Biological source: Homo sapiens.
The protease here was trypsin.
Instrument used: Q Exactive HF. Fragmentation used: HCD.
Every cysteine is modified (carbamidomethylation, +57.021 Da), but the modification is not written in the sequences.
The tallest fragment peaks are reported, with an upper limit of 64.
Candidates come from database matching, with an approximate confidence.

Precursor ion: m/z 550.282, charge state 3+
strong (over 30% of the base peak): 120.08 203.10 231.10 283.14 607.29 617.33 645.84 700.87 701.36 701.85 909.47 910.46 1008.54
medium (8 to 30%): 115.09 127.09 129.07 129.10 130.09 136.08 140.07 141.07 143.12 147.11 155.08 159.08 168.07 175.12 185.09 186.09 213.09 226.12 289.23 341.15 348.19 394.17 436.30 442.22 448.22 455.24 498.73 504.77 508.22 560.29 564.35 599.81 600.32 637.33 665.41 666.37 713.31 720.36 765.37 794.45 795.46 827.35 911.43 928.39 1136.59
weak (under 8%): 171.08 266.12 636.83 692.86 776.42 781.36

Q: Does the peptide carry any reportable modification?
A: Yes, list methylation on K13.

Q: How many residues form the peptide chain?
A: It has 14 residues.

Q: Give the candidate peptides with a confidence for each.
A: TEQGPQVDETQFK(+14.02)K 0.90

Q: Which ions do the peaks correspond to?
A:
ion	m/z
y1	147.11
y2	289.23
y3	436.30
y4	564.35
y5	665.41
y6	794.45
y7	909.47
y7 2+	455.24
y8	1008.54
y8 2+	504.77
y9	1136.59
y10 2+	617.33
y11 2+	645.84
b2	231.10
y1-H2O	129.10
y1-NH3	130.09
y6-H2O	776.42
y9-NH3 2+	560.29
y11-H2O 2+	636.83
y11-NH3 2+	637.33
y12-H2O 2+	700.87
y12-NH3 2+	701.36
y13-H2O 2+	765.37
b2-H2O	213.09
b3-H2O	341.15
a2	203.10
int GP-CO	127.09
int GP	155.08
int QG	186.09
int PQ	226.12
int QGP	283.14
Imm-F	120.08

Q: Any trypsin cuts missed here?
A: It has none.

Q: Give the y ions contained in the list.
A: y1, y2, y3, y4, y5, y6, y7, y8, y9, y10 and y11.